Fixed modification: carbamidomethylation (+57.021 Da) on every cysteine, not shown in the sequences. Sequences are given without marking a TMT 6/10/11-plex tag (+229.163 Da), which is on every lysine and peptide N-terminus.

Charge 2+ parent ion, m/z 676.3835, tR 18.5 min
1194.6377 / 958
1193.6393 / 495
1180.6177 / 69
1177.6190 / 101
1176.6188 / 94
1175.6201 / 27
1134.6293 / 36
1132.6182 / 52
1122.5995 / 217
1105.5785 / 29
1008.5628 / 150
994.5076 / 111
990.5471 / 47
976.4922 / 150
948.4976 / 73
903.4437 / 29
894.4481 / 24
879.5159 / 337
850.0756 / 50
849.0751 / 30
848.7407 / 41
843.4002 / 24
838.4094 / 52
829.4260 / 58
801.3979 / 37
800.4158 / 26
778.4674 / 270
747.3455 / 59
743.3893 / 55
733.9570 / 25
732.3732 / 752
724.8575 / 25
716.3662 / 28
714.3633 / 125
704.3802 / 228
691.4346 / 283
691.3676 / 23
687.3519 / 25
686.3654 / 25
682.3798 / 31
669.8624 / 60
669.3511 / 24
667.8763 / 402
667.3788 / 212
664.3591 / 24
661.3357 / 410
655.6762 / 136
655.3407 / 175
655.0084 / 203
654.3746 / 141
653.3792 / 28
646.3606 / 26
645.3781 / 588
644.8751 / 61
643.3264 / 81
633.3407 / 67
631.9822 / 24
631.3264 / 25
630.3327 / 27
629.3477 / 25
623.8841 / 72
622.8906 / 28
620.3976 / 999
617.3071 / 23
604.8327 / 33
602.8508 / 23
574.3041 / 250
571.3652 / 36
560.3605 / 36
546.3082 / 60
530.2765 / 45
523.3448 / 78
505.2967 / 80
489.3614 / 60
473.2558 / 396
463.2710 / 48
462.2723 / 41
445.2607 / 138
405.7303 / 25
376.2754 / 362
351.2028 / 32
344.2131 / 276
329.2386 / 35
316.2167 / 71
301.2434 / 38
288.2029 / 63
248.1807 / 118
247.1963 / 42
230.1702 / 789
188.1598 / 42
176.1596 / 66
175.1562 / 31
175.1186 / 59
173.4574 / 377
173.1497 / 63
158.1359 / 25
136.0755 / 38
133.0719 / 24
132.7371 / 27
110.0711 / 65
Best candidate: NETSAPFK (confidence 99%)
Modifications: only the fixed ones | Theoretical neutral mass: 1350.7549 Da | Error: -1.8 ppm | Bond coverage: 7 of 7 | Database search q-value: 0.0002 | Precursor neutral mass: 1350.752 Da | Stretches of unproven order: none
Marked peaks: whole tag 230.1702, a1 316.2167, b1 344.2131, y1 376.2754, a2 445.2607, b2 473.2558, y2 523.3448, a3 546.3082, b3 574.3041, y3 620.3976, a4 633.3407, b4-H2O 643.3264, b4 661.3357, precursor-H2O++ 667.3788, precursor-NH3++ 667.8763, y4 691.4346, a5 704.3802, b5-H2O 714.3633, b5 732.3732, y5 778.4674, b6 829.4260, y6 879.5159, a7 948.4976, b7 976.4922, y7-H2O 990.5471, y7 1008.5628

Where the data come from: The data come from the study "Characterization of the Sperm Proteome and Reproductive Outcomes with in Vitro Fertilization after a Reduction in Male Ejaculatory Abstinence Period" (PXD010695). Source species: Homo sapiens. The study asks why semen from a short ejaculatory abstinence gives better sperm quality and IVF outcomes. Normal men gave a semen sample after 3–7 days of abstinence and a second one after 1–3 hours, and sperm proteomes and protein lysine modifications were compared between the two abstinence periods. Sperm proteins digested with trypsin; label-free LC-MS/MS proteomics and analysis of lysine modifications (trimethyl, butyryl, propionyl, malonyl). Recorded for this sample: material: sperm from semen; clinical group: normal. The sample was digested using trypsin. Tandem mass spectra were obtained on Orbitrap Fusion by means of HCD fragmentation.